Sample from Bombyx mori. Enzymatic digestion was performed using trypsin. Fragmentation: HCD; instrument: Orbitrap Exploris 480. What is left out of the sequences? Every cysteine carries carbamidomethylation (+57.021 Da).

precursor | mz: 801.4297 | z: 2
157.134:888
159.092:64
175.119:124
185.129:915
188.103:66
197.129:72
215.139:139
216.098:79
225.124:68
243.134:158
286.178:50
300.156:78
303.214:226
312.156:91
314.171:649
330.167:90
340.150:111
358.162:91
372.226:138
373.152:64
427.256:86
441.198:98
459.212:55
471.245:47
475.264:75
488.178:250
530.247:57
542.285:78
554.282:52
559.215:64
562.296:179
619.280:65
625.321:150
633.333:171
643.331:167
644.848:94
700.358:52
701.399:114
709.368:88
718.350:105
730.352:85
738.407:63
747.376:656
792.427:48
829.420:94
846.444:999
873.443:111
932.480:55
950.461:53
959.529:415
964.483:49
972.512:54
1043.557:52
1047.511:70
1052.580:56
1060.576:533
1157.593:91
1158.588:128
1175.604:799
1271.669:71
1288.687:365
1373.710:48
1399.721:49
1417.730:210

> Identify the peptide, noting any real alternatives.
- ALELDTIVNASGDRK [99%]

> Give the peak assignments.
a2 at 157.134; b2 at 185.129; int TI-H2O at 197.129; int TI at 215.139; int ASG at 216.098; int LE-H2O at 225.124; int LE at 243.134; a3 at 286.178; y2 at 303.214; int LDT-H2O at 312.156; b3 at 314.171; int LDT at 330.167; int ELD-H2O at 340.150; int ELD at 358.162; b4 at 427.256; int ELDT at 459.212; int LELD at 471.245; y4 at 475.264; b5 at 542.285; y5 at 562.296; b6-H2O at 625.321; y6 at 633.333; b6 at 643.331; y12²⁺ at 644.848; y13-H2O²⁺ at 700.358; y13²⁺ at 709.368; y7-NH3 at 730.352; b7-H2O at 738.407; y7 at 747.376; parent-H2O²⁺ at 792.427; y8-NH3 at 829.420; y8 at 846.444; y9 at 959.529; y10-NH3 at 1043.557; y10 at 1060.576; y11-H2O at 1157.593; y11-H2O isotope at 1158.588; y11 at 1175.604; y12-NH3 at 1271.669; y12 at 1288.687; y13-H2O at 1399.721; y13 at 1417.730

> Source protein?
30K protein 7 (693043, H9B440), residues 228 to 242.

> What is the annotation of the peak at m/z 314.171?
The identity of the m/z 314.171 peak is b3: the first 3 residues (ALE), charge 1+.